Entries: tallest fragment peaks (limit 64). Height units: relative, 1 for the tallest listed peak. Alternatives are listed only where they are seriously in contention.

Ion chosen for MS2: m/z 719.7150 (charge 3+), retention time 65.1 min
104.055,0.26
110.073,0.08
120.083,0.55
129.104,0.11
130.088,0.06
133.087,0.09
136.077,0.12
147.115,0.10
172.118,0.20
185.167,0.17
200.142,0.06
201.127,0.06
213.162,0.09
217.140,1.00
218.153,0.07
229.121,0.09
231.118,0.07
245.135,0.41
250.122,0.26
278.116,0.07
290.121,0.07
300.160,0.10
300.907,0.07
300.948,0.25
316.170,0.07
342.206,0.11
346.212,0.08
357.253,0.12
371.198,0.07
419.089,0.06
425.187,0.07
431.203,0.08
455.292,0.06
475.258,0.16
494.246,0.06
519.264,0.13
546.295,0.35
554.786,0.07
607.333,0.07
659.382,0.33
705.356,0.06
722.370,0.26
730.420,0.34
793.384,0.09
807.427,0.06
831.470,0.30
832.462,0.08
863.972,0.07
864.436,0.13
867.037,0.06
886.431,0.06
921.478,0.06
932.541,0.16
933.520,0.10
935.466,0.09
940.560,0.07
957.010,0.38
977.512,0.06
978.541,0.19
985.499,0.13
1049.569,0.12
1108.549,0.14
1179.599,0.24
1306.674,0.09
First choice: MLADIAVHDAAAFTALAEQAK (very high, 99%)
PTMs: none
Error: +13.7 ppm
Explained intensity: 69%
Backbone bonds with an ion: 17 of 20
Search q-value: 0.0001
Neutral mass: 2156.123 Da
Marked peaks:
217.140 → a2+
120.083 → imm F
245.135 → b2+
957.010 → y19++
546.295 → y5+
730.420 → y7+
659.382 → y6+
831.470 → y8+
722.370 → y14++
104.055 → imm M
1179.599 → b12+
978.541 → y9+
475.258 → y4+
1108.549 → b11+
519.264 → b10++
1049.569 → y10+
129.104 → y1-H2O+
147.115 → y1+
300.160 → int. LAD
1306.674 → y13+
229.121 → int. DI
431.203 → b4+
346.212 → y3+
110.073 → imm H
371.198 → int. ADIA
218.153 → y2+
316.170 → b3+
863.972 → y17++
554.786 → b11++
807.427 → y16++
921.478 → y18++
201.127 → y2-NH3+
130.088 → y1-NH3+
200.142 → y2-H2O+
705.356 → b14-H2O++

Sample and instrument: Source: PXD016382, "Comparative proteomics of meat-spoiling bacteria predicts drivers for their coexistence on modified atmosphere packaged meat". The sample: material: bacterial cells; medium: meat simulation medium; time: exponential growth phase. Cleaved with trypsin. Recorded with HCD fragmentation (instrument: Q Exactive HF-X).